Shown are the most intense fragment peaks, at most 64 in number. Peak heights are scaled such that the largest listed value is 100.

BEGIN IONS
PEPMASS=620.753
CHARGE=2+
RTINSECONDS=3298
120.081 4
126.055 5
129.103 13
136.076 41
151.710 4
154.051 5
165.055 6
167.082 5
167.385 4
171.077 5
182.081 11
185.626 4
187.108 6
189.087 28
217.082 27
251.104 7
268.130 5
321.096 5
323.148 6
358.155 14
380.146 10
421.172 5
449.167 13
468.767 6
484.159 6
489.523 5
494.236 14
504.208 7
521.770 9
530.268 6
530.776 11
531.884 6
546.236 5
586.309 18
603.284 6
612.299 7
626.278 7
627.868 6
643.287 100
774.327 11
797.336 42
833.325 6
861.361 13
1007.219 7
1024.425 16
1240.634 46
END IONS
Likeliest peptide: SEYSMPSTHAM, very high
Molecular formula: C51H77N13O19S2
Bonds covered: 6 of 10
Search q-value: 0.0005
Protein: Sphingosine-1-phosphate phosphatase 1 (SGPP1, Q9BX95)
Position in protein: 200-210
Protein's organism: Homo sapiens
Observed mass: 1239.491 Da
Peaks accounted for: 136.076: imm Y, 189.087: a(2), 217.082: b(2), 251.104: internal YS, 358.155: y(3), 380.146: b(3), 449.167: b(4)-H2O, 494.236: internal PSTHA, 546.236: y(5), 643.287: y(6), 774.327: y(7), 861.361: y(8), 1024.425: y(9)

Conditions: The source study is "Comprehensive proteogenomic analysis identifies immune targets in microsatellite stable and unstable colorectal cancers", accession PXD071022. Biological source: Homo sapiens. Conditions of this sample: material: primary tumor tissue (colon); clinical group: colorectal signet ring cell carcinoma; extract: HLA class I peptides (W6/32 immunoprecipitation). The experiment did not involve protease digestion of the sample. Analysis was carried out on Orbitrap Ascend.